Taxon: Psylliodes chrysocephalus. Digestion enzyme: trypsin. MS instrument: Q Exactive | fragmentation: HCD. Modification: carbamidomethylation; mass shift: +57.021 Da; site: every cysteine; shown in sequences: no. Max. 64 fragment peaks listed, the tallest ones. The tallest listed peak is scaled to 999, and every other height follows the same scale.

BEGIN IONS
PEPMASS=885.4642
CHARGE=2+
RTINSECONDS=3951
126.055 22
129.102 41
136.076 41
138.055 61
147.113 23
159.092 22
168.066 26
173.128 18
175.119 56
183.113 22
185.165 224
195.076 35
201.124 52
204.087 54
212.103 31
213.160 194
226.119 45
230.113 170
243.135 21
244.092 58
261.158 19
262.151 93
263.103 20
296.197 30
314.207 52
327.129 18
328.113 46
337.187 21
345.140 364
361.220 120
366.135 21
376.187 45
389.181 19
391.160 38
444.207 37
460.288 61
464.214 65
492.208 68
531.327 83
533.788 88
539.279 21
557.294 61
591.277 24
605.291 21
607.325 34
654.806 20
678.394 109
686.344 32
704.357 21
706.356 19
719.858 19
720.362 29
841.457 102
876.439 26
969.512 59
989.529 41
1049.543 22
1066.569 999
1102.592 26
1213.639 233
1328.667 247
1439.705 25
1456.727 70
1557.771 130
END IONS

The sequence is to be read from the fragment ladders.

The 2+ precursor at m/z 885.4642 corresponds to a neutral mass of 1768.914 Da.

Stepping through the y ions from the C-terminus, beginning from water plus a proton (19.018):
y1 175.119: +156.101 = R
y2 262.151: +87.032 = S
y3 361.220: +99.069 = V
y4 460.288: +99.068 = V
y5 531.327: +71.039 = A
y6 678.394: +147.067 = F
y7 841.457: +163.063 = Y
y8 969.512: +128.055 = Q
y9 1066.569: +97.057 = P
y10 1213.639: +147.070 = F
y11 1328.667: +115.028 = D
y12 1456.727: +128.060 = Q
y13 1557.771: +101.044 = T
Interval from the last y ion to the full peptide (MH+): 212.15 = a gap consistent with L/I + V

b ladder, starting at 1.007 for a proton, read from the N-terminus:
b2 213.160: +212.153 = a gap consistent with L/I + V
b3 314.207: +101.047 = T
b5 557.294: +243.087 = a gap consistent with D + Q, or E + N, or G + W
b6 704.357: +147.063 = F

Putting the steps together: {212.153}TQDFPQYFAVVSR. This is not a full sequence.

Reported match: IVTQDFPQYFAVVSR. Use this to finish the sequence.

IV accounts for the 212.153 gap (calc. 212.152).
Calculated mass 1768.915 Da; observed 1768.914 Da.

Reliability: 99%
Fragment assignments: 136.08: imm Y, 173.13: internal-VT-28, 175.12: y1, 183.11: internal-VT-18, 185.17: a2, 201.12: internal-VT, 212.10: internal-TQ-18, 213.16: b2, 226.12: internal-PQ, 230.11: internal-TQ, 244.09: internal-QD, 262.15: y2, 263.10: internal-DF, 296.20: b3-18, 314.21: b3, 327.13: internal-TQD-18, 345.14: internal-TQD, 361.22: y3, 389.18: internal-PQY, 391.16: internal-QDF, 444.21: internal-VTQD, 460.29: y4, 492.21: internal-TQDF, 531.33: y5, 533.79: y9^2+, 539.28: b5-18, 557.29: b5, 607.33: y10^2+, 678.39: y6, 704.36: b6, 706.36: internal-PQYFAV, 719.86: y12-18^2+, 720.36: y12-18^2+ isotope, 841.46: y7, 969.51: y8, 1049.54: y9-17, 1066.57: y9, 1213.64: y10, 1328.67: y11, 1439.71: y12-17, 1456.73: y12, 1557.77: y13